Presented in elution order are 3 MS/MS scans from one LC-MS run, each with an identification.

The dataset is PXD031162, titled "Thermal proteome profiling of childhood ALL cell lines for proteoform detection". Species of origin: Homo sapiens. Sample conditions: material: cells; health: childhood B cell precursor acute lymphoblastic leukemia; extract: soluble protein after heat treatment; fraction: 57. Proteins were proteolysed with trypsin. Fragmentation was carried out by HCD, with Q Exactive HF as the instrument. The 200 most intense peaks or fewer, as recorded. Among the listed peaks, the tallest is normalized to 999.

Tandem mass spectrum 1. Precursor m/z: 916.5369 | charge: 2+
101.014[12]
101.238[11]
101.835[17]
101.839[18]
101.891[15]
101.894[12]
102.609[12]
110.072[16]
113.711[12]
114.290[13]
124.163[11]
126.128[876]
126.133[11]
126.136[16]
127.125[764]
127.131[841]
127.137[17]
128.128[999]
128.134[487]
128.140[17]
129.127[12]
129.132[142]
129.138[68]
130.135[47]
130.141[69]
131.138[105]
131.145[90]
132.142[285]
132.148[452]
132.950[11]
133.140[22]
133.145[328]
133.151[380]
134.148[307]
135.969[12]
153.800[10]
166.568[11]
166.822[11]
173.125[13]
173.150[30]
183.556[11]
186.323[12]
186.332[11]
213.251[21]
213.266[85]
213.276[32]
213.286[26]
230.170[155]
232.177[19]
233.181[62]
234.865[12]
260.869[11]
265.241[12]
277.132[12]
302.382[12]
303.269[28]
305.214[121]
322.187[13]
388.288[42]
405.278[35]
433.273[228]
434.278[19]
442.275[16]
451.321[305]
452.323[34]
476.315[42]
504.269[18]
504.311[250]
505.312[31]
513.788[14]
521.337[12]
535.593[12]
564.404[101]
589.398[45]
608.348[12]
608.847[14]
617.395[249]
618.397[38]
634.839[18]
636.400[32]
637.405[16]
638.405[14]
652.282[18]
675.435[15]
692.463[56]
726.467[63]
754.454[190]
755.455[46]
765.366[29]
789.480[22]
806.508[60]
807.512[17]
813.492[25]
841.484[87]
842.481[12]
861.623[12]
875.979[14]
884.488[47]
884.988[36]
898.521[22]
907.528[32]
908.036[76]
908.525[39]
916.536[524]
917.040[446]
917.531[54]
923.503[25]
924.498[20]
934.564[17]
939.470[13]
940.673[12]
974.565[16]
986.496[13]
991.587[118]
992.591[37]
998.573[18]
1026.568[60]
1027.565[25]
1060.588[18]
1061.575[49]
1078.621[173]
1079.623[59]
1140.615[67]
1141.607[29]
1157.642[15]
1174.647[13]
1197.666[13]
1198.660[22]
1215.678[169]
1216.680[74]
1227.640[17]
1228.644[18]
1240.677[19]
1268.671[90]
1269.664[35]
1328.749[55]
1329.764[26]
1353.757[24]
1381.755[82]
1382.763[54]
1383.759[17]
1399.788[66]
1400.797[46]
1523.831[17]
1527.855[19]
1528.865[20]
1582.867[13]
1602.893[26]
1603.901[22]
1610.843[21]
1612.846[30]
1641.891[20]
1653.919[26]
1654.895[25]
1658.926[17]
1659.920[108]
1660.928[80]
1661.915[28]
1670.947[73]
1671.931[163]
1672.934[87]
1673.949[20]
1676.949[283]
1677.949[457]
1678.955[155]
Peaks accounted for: y1 = 451.321, y2 = 564.404, y3 = 692.463, y4 = 806.508, y5 = 934.564, y6 = 991.587, y7 = 1078.621, y8 = 1215.678, y8^2 = 608.348, y9 = 1328.749, y10 = 1399.788, b1 = 433.273, b2 = 504.311, b3 = 617.395, b4 = 754.454, b5 = 841.484, b7 = 1026.568, b7^2 = 513.788, b8 = 1140.615, b9 = 1268.671, b9^2 = 634.839, b10 = 1381.755, y3-NH3 = 675.435, y4-NH3 = 789.480, y6-NH3 = 974.565, y8-H2O = 1197.666, y8-NH3 = 1198.660, a1 = 405.278, a2 = 476.315, a3 = 589.398, a5 = 813.492, a7 = 998.573, a9 = 1240.677, a10 = 1353.757, parent-H2O^2 = 907.528, parent^2 = 916.536, internal ALH = 322.187, imm. H = 110.072, whole tag = 305.214, tag reporter = 126.128, tag reporter = 126.133, tag reporter = 126.136, tag reporter = 127.125, tag reporter = 127.131, tag reporter = 127.137, tag reporter = 128.128, tag reporter = 128.134, tag reporter = 128.140, tag reporter = 129.127, tag reporter = 129.132, tag reporter = 129.138, tag reporter = 130.135, tag reporter = 130.141, tag reporter = 131.138, tag reporter = 131.145, tag reporter = 132.142, tag reporter = 132.148, tag reporter = 133.140, tag reporter = 133.145, tag reporter = 133.151, tag reporter = 134.148, b1 M+1 = 434.278, y1 M+1 = 452.323, b2 M+1 = 505.312, y8^2 M+1 = 608.847, b3 M+1 = 618.397, b4 M+1 = 755.455, y4 M+1 = 807.512, b5 M+1 = 842.481, parent^2 M+1 = 917.040, y6 M+1 = 992.591, b7 M+1 = 1027.565, y7 M+1 = 1079.623, y8 M+1 = 1216.680, b9 M+1 = 1269.664, y9 M+1 = 1329.764, b10 M+1 = 1382.763, b10 M+2 = 1383.759, y10 M+1 = 1400.797
Proposed peptide: [TMTpro]-QALHSGQNQLK[TMTpro] (confidence 99%)
Modifications: a TMTpro tag on the N-terminus and a TMTpro tag on K11; Theoretical neutral mass: 1831.0561 Da; Measured neutral mass: 1831.059 Da

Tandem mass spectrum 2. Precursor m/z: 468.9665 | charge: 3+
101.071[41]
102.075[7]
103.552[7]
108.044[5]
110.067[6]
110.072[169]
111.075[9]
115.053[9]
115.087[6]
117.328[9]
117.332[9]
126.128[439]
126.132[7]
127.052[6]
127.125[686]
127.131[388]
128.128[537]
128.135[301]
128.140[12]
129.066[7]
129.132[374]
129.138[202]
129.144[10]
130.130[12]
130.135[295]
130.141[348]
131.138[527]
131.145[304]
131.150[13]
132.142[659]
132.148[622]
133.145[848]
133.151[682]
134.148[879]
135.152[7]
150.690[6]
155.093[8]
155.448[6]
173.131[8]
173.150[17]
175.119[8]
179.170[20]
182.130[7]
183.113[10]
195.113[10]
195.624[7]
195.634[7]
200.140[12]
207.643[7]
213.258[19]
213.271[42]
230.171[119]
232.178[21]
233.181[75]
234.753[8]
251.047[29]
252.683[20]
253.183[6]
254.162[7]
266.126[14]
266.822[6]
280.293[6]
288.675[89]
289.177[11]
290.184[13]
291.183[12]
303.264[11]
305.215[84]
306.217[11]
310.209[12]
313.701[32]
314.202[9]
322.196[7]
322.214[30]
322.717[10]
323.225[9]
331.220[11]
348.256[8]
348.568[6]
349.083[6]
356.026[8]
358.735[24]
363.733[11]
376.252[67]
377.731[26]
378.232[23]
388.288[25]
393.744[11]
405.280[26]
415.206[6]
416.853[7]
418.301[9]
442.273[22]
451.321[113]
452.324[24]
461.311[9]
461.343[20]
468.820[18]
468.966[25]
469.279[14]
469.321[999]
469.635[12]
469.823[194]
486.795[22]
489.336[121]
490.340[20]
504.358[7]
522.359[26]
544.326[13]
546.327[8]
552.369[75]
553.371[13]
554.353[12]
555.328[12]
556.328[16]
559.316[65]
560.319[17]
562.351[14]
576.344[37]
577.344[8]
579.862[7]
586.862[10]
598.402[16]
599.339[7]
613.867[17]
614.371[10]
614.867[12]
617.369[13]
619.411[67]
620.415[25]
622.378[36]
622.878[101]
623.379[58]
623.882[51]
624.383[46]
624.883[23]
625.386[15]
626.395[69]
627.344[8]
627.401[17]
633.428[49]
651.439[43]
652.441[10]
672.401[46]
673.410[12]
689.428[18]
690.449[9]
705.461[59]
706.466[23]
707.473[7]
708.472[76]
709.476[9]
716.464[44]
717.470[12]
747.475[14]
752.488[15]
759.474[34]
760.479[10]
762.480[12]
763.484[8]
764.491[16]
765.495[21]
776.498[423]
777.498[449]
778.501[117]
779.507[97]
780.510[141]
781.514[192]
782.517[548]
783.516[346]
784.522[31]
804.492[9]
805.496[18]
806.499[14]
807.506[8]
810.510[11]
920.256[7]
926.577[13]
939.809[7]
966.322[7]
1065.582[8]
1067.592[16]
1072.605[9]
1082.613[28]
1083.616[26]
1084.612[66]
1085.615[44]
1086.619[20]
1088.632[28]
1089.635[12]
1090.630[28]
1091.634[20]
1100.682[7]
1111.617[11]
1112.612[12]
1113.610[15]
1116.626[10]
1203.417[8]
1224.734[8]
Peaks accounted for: y1 = 451.321, y2 = 522.359, y3 = 619.411, y3^2 = 310.209, y4 = 716.464, y4^2 = 358.735, b2 = 576.344, b2^2 = 288.675, b3 = 689.428, b4^2 = 393.744, b5^2 = 442.273, b2-NH3 = 559.316, b3-NH3 = 672.401, parent^3 = 468.966, whole tag = 305.215, tag reporter = 126.128, tag reporter = 126.132, tag reporter = 127.125, tag reporter = 127.131, tag reporter = 128.128, tag reporter = 128.135, tag reporter = 128.140, tag reporter = 129.132, tag reporter = 129.138, tag reporter = 129.144, tag reporter = 130.130, tag reporter = 130.135, tag reporter = 130.141, tag reporter = 131.138, tag reporter = 131.145, tag reporter = 131.150, tag reporter = 132.142, tag reporter = 132.148, tag reporter = 133.145, tag reporter = 133.151, tag reporter = 134.148, tag reporter = 135.152, b2^2 M+1 = 289.177, whole tag M+1 = 306.217, y1 M+1 = 452.324, b2-NH3 M+1 = 560.319, b2 M+1 = 577.344, y3 M+1 = 620.415, b3-NH3 M+1 = 673.410, y4 M+1 = 717.470
Proposed peptide: [TMTpro]-RDLPPAK[TMTpro] (confidence 90%)
Modifications: a TMTpro tag on the N-terminus and a TMTpro tag on K7; Theoretical neutral mass: 1403.8746 Da; Measured neutral mass: 1403.878 Da

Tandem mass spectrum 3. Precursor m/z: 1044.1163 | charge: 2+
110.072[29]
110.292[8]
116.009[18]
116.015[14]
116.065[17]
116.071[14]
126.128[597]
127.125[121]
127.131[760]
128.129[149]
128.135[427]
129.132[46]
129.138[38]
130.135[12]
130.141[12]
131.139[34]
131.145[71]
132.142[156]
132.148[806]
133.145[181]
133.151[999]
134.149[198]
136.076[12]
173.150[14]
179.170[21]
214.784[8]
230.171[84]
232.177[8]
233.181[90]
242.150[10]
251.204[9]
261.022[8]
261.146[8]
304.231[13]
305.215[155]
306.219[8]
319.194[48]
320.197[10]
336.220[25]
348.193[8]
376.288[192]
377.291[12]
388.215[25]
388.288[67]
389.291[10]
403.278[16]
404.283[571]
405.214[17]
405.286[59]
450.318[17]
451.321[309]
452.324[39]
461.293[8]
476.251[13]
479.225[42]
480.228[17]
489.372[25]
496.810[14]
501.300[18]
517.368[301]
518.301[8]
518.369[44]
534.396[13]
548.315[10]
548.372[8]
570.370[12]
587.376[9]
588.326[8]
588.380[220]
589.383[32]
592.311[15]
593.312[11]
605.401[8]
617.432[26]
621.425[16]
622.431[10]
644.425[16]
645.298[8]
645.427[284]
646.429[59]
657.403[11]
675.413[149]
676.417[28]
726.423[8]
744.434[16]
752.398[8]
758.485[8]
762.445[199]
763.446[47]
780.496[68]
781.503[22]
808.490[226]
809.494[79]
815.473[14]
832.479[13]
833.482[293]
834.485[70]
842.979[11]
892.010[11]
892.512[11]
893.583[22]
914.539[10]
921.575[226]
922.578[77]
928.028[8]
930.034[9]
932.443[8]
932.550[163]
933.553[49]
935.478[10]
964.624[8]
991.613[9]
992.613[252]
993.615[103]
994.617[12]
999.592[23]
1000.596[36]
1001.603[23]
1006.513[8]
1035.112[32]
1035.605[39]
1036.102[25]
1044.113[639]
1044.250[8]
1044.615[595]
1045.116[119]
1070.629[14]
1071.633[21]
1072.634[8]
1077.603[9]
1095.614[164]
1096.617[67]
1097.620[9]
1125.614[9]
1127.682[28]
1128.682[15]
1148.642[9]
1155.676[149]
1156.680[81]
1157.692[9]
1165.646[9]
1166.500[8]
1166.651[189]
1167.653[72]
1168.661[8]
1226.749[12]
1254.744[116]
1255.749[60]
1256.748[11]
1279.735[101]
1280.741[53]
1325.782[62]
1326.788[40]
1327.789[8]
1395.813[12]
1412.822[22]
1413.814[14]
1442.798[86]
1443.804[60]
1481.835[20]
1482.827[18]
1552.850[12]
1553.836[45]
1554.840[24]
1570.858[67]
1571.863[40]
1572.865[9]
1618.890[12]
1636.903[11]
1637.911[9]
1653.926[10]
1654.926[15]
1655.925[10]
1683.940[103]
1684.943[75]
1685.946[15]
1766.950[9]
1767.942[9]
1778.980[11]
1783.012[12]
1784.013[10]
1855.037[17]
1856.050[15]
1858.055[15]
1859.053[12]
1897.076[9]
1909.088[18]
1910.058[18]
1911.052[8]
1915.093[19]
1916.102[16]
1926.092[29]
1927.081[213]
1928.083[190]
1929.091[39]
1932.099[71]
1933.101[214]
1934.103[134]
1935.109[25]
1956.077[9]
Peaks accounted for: y1 = 451.321, y2 = 588.380, y3 = 675.413, y4 = 762.445, y5 = 833.482, y6 = 932.550, y7 = 1095.614, y7^2 = 548.315, y8 = 1166.651, y9 = 1279.735, y10 = 1442.798, y11 = 1570.858, y12 = 1683.940, b1 = 404.283, b2 = 517.368, b3 = 645.427, b4 = 808.490, b5 = 921.575, b6 = 992.613, b7 = 1155.676, b8 = 1254.744, b9 = 1325.782, b10 = 1412.822, b12 = 1636.903, y2-H2O = 570.370, y3-H2O = 657.403, y4-H2O = 744.434, y5-H2O = 815.473, y6-H2O = 914.539, y7-H2O = 1077.603, y8-H2O = 1148.642, y11-H2O = 1552.850, y11-NH3 = 1553.836, b11-H2O = 1481.835, b12-H2O = 1618.890, a1 = 376.288, a2 = 489.372, a3 = 617.432, a4 = 780.496, a5 = 893.583, a6 = 964.624, a7 = 1127.682, a8 = 1226.749, parent-H2O^2 = 1035.112, parent^2 = 1044.113, internal IQ = 242.150, internal YLA = 348.193, internal IQY = 405.214, internal QYLA = 476.251, internal IQYL = 518.301, imm. H = 110.072, imm. Y = 136.076, whole tag = 305.215, tag reporter = 126.128, tag reporter = 127.125, tag reporter = 127.131, tag reporter = 128.129, tag reporter = 128.135, tag reporter = 129.132, tag reporter = 129.138, tag reporter = 130.135, tag reporter = 130.141, tag reporter = 131.139, tag reporter = 131.145, tag reporter = 132.142, tag reporter = 132.148, tag reporter = 133.145, tag reporter = 133.151, tag reporter = 134.149, whole tag M+1 = 306.219, a1 M+1 = 377.291, b1 M+1 = 405.286, y1 M+1 = 452.324, b2 M+1 = 518.369, y2 M+1 = 589.383, b3 M+1 = 646.429, y3 M+1 = 676.417, y4 M+1 = 763.446, a4 M+1 = 781.503, b4 M+1 = 809.494, y5 M+1 = 834.485, b5 M+1 = 922.578, y6 M+1 = 933.553, b6 M+1 = 993.615, b6 M+2 = 994.617, parent-H2O^2 M+1 = 1035.605, parent-H2O^2 M+2 = 1036.102, parent^2 M+1 = 1044.615, parent^2 M+2 = 1045.116, y7 M+1 = 1096.617, y7 M+2 = 1097.620, a7 M+1 = 1128.682, b7 M+1 = 1156.680, b7 M+2 = 1157.692, y8 M+1 = 1167.653, y8 M+2 = 1168.661, b8 M+1 = 1255.749, b8 M+2 = 1256.748, y9 M+1 = 1280.741, b9 M+1 = 1326.788, b9 M+2 = 1327.789, b10 M+1 = 1413.814, y10 M+1 = 1443.804, b11-H2O M+1 = 1482.827, y11-NH3 M+1 = 1554.840, y11 M+1 = 1571.863, y11 M+2 = 1572.865, b12 M+1 = 1637.911, y12 M+1 = 1684.943, y12 M+2 = 1685.946
Proposed peptide: [TMTpro]-VIQYLAYVASSHK[TMTpro] (confidence 99%)
Modifications: a TMTpro tag on the N-terminus and a TMTpro tag on K13; Theoretical neutral mass: 2086.2072 Da; Measured neutral mass: 2086.218 Da